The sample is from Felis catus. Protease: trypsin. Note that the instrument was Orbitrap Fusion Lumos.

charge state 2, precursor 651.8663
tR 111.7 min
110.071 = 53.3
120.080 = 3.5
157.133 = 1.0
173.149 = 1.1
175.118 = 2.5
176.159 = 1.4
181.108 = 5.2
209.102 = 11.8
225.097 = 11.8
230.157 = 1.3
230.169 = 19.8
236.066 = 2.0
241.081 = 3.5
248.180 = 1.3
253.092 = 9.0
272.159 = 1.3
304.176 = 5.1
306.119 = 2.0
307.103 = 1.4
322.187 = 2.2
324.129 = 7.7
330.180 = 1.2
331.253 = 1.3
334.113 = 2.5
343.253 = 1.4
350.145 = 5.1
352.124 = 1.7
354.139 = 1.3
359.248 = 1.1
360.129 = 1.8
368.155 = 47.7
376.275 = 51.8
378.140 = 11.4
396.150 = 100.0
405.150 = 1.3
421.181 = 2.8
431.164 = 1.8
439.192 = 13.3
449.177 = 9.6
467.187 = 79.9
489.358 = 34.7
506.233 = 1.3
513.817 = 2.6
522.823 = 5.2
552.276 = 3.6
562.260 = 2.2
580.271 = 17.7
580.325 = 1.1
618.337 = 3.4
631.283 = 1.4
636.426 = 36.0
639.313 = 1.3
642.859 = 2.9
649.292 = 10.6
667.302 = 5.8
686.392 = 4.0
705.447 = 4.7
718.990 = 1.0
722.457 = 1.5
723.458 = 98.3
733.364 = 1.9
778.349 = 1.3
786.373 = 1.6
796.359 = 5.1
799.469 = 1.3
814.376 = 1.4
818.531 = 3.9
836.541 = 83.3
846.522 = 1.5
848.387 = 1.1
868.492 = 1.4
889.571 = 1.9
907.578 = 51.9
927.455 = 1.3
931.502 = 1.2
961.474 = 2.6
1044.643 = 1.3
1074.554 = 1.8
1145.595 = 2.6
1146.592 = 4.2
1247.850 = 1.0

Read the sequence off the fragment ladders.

Precursor m/z = 651.8663, charge = 2+, neutral mass = 1301.718 Da.

Series: y; read from: C-terminus; start: water plus a proton (19.018):
y1 376.275: +357.257 = K(+229.16)
y2 489.358: +113.083 = L/I
y3 636.426: +147.068 = F
y4 723.458: +87.032 = S
y5 836.541: +113.083 = L/I
y6 907.578: +71.037 = A
y7 1044.643: +137.065 = H
Beyond the last y ion, up to the whole peptide (MH+): 258.08 = possibly E + E

b series, read from the N-terminus, beginning at a proton (1.007):
b(n) 396.150: +395.143 = a gap, not read here
b(n) 467.187: +71.037 = A
b(n) 580.271: +113.084 = L/I
b(n) 667.302: +87.031 = S
b(n) 814.376: +147.074 = F
b(n) 927.455: +113.079 = L/I
What remains between the final b ion and the whole peptide (MH+, less water)? 357.26 = K(+229.16)

Partial sequence: <gap 258.08>HALSFLK[TMT6plex]. Leu and Ile weigh the same, so both are written L.

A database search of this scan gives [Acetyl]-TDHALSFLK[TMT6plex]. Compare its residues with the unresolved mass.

Gap 258.08 -> [Acetyl]-TD (258.085)
The peptide's calculated mass is 1301.718 Da.

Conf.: 0.99
Ion assignments: 110.071 [immonium H], 120.080 [immonium F], 181.108 [internal HA-CO], 209.102 [internal HA], 225.097 [internal DH-CO], 230.169 [intact tag], 241.081 [b2-H2O], 253.092 [internal DH], 272.159 [internal ALS], 322.187 [internal HAL], 324.129 [internal DHA], 359.248 [y1-NH3], 368.155 [a3], 376.275 [y1], 378.140 [b3-H2O], 396.150 [b3], 439.192 [a4], 449.177 [b4-H2O], 467.187 [b4], 489.358 [y2], 513.817 [y7-H2O++], 522.823 [y7++], 552.276 [a5], 562.260 [b5-H2O], 580.271 [b5], 636.426 [y3], 642.859 [prec-H2O++], 649.292 [b6-H2O], 667.302 [b6], 705.447 [y4-H2O], 723.458 [y4], 786.373 [a7], 796.359 [b7-H2O], 814.376 [b7], 818.531 [y5-H2O], 836.541 [y5], 889.571 [y6-H2O], 907.578 [y6], 927.455 [b8], 1044.643 [y7]
Probable co-eluting peptide: [TMT6plex]-ILDDIC[Carbamidomethyl]VAR/2 at m/z 652.37, with 175.118 [y1], 618.337 [y5], 686.392 [b4], 733.364 [y6], 799.469 [b5], 848.387 [y7], 961.474 [y8]